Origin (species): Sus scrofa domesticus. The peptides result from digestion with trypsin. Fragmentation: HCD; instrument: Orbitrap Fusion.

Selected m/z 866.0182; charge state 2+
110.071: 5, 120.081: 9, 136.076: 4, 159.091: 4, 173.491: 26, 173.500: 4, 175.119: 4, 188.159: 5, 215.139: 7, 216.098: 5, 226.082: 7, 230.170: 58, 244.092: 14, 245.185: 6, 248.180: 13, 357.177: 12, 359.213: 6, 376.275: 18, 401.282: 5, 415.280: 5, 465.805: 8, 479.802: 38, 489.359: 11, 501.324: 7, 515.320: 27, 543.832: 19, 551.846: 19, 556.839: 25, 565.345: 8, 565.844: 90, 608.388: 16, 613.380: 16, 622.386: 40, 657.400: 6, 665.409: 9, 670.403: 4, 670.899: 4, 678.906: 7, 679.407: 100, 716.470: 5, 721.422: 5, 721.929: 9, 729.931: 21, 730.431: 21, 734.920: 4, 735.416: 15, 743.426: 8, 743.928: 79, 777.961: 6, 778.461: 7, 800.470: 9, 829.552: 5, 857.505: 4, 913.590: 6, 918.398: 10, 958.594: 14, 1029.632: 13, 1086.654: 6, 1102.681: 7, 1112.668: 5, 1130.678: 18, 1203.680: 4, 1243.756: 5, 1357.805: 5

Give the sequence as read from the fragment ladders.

Converting the precursor at m/z 866.0182 (2+) to neutral mass gives 1730.022 Da.

b-ion ladder, read starting at the N-terminus, from a single proton (1.007):
b1 359.213: +358.206 = E with the terminal +229.16
b2 716.470: +357.257 = K(+229.16)
b3 829.552: +113.082 = L/I
b4 958.594: +129.042 = E
b5 1029.632: +71.038 = A
b6 1130.678: +101.046 = T
b7 1243.756: +113.078 = L/I
b8 1357.805: +114.049 = N
From: last b ion; to: whole peptide (MH+ - H2O); difference: 355.21 = a gap (residues unknown)

From these steps alone: (tmt)-EK(tmt)LEATLN<355.21>. Leu and Ile weigh the same, so both are written L.

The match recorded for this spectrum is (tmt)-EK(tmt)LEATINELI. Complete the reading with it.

- ELI: calculated 355.211, observed 355.21
The peptide's calculated mass is 1730.023 Da.

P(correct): 0.99
Fragment assignments: 245.185 (y2), 359.213 (b1), 716.470 (b2), 829.552 (b3), 958.594 (b4), 1029.632 (b5), 515.320 (b5²⁺), 1130.678 (b6), 565.844 (b6²⁺), 1243.756 (b7), 622.386 (b7²⁺), 1357.805 (b8), 679.407 (b8²⁺), 743.928 (b9²⁺), 800.470 (b10²⁺), 1112.668 (b6-H2O), 556.839 (b6-H2O²⁺), 613.380 (b7-H2O²⁺), 670.403 (b8-H2O²⁺), 670.899 (b8-NH3²⁺), 734.920 (b9-H2O²⁺), 735.416 (b9-NH3²⁺), 1102.681 (a6), 857.505 (p-NH3²⁺), 215.139 (internal TI), 216.098 (internal NE-CO), 226.082 (internal NE-H2O), 244.092 (internal NE), 357.177 (internal INE), 230.170 (tag ion)